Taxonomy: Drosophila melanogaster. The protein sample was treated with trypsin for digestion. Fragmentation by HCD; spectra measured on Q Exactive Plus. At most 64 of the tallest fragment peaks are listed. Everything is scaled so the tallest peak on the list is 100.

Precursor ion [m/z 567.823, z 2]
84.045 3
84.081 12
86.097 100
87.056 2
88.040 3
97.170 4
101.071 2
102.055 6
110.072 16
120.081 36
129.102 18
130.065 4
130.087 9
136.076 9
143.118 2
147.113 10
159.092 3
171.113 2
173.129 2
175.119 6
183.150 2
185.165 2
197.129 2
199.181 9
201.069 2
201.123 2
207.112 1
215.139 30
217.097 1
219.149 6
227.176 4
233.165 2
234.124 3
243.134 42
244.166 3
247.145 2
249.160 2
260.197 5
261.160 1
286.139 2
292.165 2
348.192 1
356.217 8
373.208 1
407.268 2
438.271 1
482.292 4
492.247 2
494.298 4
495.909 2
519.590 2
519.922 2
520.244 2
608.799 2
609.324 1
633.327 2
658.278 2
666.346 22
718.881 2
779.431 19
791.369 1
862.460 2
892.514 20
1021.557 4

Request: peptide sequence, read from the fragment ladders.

The precursor appears at m/z 567.823 with charge 2+; its neutral mass is 1133.631 Da.

From the C-terminus, the y series, with water plus one proton (19.018) as its origin:
y1 147.113: +128.095 = K
y2 260.197: +113.084 = L/I
y3 407.268: +147.071 = F
y4 494.298: +87.030 = S
y5 609.324: +115.026 = D
y6 666.346: +57.022 = G
y7 779.431: +113.085 = L/I
y8 892.514: +113.083 = L/I
y9 1021.557: +129.043 = E
Subtracting the last y ion from MH+: 113.08 = L/I

b series read N-terminus first; origin at a proton (1.007):
b2 243.134: +242.127 = a gap that fits E + L/I, or K + N (order open)
b3 356.217: +113.083 = L/I

Match = LEILGDSFLK, mass (calc.) = 1133.633 Da. The mass differences alone cannot distinguish L from I.

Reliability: almost certain
Matched peaks: 84.045 immonium E-H2O, 84.081 immonium K-NH3, 86.097 immonium L/I, 88.040 immonium D, 102.055 immonium E, 120.081 immonium F, 129.102 y1-H2O, 130.087 y1-NH3, 143.118 int. LG-CO, 147.113 y1, 171.113 int. LG, 199.181 int. IL-CO, 215.139 a2, 227.176 int. IL, 233.165 int. FL-CO, 243.134 b2, 260.197 y2, 261.160 int. FL, 286.139 int. LGD, 348.192 int. SFL, 356.217 b3, 407.268 y3, 494.298 y4, 609.324 y5, 666.346 y6, 779.431 y7, 892.514 y8, 1021.557 y9